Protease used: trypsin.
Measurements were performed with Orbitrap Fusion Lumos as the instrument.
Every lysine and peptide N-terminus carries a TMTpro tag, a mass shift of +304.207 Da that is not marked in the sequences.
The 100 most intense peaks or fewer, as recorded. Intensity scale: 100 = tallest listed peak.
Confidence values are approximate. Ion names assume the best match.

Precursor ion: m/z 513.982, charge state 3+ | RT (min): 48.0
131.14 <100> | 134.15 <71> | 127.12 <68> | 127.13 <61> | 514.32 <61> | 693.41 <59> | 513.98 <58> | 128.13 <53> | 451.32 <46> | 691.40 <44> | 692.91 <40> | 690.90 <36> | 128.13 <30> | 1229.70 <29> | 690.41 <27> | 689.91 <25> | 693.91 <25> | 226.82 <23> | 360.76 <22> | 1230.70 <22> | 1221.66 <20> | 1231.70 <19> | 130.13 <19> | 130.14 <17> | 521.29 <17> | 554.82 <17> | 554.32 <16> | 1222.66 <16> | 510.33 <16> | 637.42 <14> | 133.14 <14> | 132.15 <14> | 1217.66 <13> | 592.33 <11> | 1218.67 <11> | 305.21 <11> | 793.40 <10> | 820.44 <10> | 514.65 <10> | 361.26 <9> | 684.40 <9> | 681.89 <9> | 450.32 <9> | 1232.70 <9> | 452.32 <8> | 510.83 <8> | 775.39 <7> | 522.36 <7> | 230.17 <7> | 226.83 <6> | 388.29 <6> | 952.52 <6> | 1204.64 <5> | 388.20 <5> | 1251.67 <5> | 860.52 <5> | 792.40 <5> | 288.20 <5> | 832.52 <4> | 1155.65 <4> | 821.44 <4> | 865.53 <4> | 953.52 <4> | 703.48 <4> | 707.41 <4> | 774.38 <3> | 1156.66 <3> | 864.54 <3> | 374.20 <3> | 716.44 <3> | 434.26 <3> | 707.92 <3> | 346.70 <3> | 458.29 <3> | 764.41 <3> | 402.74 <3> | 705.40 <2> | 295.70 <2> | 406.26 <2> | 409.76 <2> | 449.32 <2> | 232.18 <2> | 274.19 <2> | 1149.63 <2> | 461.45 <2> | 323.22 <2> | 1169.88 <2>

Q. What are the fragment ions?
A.
451.32	y1
360.76	y3^2
510.33	y6^2
406.26	b1
521.29	b2
592.33	b3
820.44	b5
295.70	y2-NH3^2
703.48	y3-NH3
832.52	y4-NH3
513.98	parent^3
305.21	whole tag
127.12	reporter ion
127.13	reporter ion
128.13	reporter ion
128.13	reporter ion
130.13	reporter ion
130.14	reporter ion
131.14	reporter ion
132.15	reporter ion
133.14	reporter ion
134.15	reporter ion
361.26	y3^2 isotope
452.32	y1 isotope
510.83	y6^2 isotope
514.32	parent^3 isotope
514.65	parent^3 2nd isotope
821.44	b5 isotope

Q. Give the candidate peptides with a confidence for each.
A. TDAVELRK
Conf.: confident, 98%
Not ruled out: none close